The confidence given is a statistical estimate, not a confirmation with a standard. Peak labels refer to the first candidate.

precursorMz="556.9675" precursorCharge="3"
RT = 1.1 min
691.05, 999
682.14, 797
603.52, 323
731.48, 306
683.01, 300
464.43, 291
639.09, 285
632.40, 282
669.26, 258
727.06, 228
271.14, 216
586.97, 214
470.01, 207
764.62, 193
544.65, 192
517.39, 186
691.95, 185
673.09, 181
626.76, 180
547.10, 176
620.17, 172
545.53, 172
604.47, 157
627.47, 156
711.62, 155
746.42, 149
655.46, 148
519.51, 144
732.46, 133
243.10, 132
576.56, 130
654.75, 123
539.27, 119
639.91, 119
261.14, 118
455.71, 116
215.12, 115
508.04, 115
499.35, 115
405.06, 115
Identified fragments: 261.14 is a2; 271.14 is b2-H2O; 464.43 is y9++; 470.01 is b8++; 508.04 is y10++; 517.39 is y5; 519.51 is b9++; 576.56 is y11++; 626.76 is y12++; 632.40 is y6; 655.46 is b5; 682.14 is y13-H2O++; 691.05 is y13++; 731.48 is y7; 732.46 is y7 isotope; 764.62 is y14++
Assignment: [Acetyl]-VFQTHSPVVDSIAVK, probability 80%
Neutral mass: 1667.881 Da

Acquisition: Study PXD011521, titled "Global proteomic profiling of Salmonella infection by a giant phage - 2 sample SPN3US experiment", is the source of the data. Peptides were generated by digestion with trypsin. Mass spectrometer used: LTQ Orbitrap Velos. Fragments were measured at unit resolution, so match them within 0.5 m/z.